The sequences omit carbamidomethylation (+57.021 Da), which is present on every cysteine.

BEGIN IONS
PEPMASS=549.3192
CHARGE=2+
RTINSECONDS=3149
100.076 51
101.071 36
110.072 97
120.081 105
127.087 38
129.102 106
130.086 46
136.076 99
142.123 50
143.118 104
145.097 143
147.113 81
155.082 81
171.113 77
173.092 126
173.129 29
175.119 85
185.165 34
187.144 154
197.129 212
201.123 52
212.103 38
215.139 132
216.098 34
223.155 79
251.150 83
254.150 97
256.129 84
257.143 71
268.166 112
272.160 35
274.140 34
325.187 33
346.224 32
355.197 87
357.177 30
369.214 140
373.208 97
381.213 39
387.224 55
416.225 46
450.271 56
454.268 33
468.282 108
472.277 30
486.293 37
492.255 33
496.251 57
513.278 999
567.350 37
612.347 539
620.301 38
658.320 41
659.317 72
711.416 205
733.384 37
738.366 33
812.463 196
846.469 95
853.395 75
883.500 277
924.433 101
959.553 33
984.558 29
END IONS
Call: LTATVVPPSGR
Confidence: confident
Mods: none; Formula: C48H84N14O15; Monoisotopic mass: 1096.6241 Da; Matched intensity: 68%; Bonds covered: 8 of 10; Species: Homo sapiens; Observed mass: 1096.624 Da; Order taken from the database: P8-G10
Peak assignments: 513.278 [y5]; 612.347 [y6]; 883.500 [y9]; 197.129 [b2-H2O]; 711.416 [y7]; 812.463 [y8]; 187.144 [a2]; 145.097 [int TA-CO]; 369.214 [b4-H2O]; 215.139 [b2]; 173.092 [int TA]; 268.166 [b3-H2O]; 468.282 [b5-H2O]; 254.150 [int ATV-H2O]; 373.208 [int TATV]; 175.119 [y1]; 256.129 [int TAT-H2O]; 155.082 [int TA-H2O]; 257.143 [y5²⁺]; 496.251 [y5-NH3]; 387.224 [b4]; 201.123 [int TV]; 416.225 [y4]; 381.213 [int VPPS]; 486.293 [b5]; 567.350 [b6-H2O]; 272.160 [int ATV]; 274.140 [int TAT]; 984.558 [y10]; 173.129 [int TV-CO]

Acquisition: This sample is of Homo sapiens origin. Sample conditions: material: saliva; clinical group: healthy; fraction: 8. Ions fragmented via HCD.